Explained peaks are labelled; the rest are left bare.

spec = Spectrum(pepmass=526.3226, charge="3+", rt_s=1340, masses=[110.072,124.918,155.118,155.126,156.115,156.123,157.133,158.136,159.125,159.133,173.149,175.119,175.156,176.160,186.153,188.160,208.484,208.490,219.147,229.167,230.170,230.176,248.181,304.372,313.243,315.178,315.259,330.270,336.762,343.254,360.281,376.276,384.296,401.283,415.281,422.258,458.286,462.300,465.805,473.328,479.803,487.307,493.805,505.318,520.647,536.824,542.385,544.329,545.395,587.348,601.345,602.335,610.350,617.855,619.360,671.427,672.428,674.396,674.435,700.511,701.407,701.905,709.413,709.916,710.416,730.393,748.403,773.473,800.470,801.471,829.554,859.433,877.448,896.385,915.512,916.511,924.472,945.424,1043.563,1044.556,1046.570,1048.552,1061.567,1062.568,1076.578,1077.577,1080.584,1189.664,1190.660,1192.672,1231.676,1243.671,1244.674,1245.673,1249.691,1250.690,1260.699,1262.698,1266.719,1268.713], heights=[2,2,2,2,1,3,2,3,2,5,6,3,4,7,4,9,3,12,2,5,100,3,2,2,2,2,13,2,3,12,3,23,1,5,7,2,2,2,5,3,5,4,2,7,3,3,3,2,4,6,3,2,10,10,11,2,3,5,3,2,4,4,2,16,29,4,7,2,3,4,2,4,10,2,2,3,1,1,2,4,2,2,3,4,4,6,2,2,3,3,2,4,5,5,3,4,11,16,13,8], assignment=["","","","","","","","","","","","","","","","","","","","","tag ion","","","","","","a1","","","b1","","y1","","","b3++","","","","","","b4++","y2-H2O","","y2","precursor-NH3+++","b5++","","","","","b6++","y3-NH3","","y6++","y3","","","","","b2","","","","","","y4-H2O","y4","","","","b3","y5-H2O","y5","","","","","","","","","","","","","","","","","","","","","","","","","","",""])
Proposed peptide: [+229.1629]-IK[+229.1629]EENEK[+229.1629], probability 0.85; [+229.1629]-LK[+229.1629]EENEK[+229.1629], probability 0.10
PTMs: a TMT 6/10/11-plex tag on the N-terminus, a TMT 6/10/11-plex tag on K2 and a TMT 6/10/11-plex tag on K7
Chemical formula: C61[13C]12H124N13[15N]3O21
Bonds covered: 6 of 6

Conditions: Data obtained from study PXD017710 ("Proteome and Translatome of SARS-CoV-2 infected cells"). This sample is of Homo sapiens origin. Sample details: run type: fraction series; material: cells; fraction: 3. Protease: trypsin. Setup: Q Exactive HF, HCD.